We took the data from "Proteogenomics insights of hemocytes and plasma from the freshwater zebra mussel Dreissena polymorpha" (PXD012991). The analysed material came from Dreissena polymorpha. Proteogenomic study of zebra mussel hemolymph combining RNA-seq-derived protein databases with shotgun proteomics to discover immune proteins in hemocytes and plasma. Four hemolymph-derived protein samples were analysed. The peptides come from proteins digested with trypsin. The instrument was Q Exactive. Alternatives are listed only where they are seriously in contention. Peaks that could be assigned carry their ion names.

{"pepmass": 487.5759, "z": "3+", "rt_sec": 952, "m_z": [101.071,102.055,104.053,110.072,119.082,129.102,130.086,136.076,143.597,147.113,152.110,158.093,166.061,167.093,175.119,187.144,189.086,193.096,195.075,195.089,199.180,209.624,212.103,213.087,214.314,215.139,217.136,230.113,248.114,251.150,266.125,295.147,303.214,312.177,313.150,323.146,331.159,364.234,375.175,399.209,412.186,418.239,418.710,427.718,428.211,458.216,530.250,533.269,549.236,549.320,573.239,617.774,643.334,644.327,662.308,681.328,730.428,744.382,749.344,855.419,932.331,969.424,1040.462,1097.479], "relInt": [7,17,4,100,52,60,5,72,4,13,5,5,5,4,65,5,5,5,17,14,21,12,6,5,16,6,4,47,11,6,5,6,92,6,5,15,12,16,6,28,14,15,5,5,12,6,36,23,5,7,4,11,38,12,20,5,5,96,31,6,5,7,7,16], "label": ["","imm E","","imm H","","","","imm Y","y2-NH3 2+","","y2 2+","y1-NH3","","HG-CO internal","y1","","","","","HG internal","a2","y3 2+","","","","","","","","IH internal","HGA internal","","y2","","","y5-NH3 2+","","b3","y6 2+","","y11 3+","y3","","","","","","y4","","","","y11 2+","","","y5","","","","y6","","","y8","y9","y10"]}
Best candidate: IIHGAGYSEDDKR
P(correct): 0.99
Other possibilities: none in contention
Mods: none | Chemical formula: C62H97N19O22 | Backbone bonds with an ion: 10 of 12 | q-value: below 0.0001 | Precursor neutral mass: 1459.706 Da | Order taken from the database: G6-Y7